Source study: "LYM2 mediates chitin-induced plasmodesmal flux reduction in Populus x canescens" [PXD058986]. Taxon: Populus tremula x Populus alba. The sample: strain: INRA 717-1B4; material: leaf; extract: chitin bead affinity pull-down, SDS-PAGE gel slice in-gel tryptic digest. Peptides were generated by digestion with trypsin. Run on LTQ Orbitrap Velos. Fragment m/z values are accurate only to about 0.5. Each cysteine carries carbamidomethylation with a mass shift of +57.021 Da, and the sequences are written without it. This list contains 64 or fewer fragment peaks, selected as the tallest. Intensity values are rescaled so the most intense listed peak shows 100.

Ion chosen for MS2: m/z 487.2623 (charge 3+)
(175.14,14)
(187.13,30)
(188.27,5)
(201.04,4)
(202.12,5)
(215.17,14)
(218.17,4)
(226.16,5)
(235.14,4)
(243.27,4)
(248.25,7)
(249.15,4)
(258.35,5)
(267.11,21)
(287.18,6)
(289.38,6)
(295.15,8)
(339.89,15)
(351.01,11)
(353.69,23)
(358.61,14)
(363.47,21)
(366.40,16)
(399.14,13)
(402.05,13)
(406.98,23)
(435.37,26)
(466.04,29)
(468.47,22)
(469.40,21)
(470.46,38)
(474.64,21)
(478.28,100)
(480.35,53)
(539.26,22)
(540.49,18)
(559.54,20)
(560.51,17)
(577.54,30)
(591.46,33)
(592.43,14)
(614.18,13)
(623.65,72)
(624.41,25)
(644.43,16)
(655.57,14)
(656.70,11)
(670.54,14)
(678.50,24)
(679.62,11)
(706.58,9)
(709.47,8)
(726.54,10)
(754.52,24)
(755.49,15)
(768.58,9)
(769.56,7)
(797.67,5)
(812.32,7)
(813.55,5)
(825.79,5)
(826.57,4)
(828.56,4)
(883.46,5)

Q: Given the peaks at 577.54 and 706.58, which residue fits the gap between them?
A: The peaks are 129.04 apart, matching glutamate (E) with residue mass 129.04.

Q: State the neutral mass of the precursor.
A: 1458.765 Da = 3 × (m/z − 1.00728).

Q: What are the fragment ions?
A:
175.14 → y(1)
478.28 → y(4)
591.46 → y(5)
754.52 → y(6)
883.46 → y(7)
623.65 → y(10)++
215.17 → b(2)
577.54 → b(5)
289.38 → b(5)++
706.58 → b(6)
353.69 → b(6)++
435.37 → b(7)++
559.54 → y(9)++ or b(5)-H2O
592.43 → y(5) 13C
755.49 → y(6) 13C

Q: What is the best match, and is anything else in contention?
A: TLKPHEYIGM(ox)VR
Match probability: 99%

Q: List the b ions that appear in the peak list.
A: b2, b5, b6 and b7.

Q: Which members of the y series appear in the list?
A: y1, y4, y5, y6, y7 and y10.

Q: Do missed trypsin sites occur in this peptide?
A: Missed sites: 0.

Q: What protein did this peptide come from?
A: Geranylgeranyl diphosphate reductase, chloroplastic (POPTR_T161200, A9PH25, Populus trichocarpa), residues 134 to 145 (shared; other genes: 2).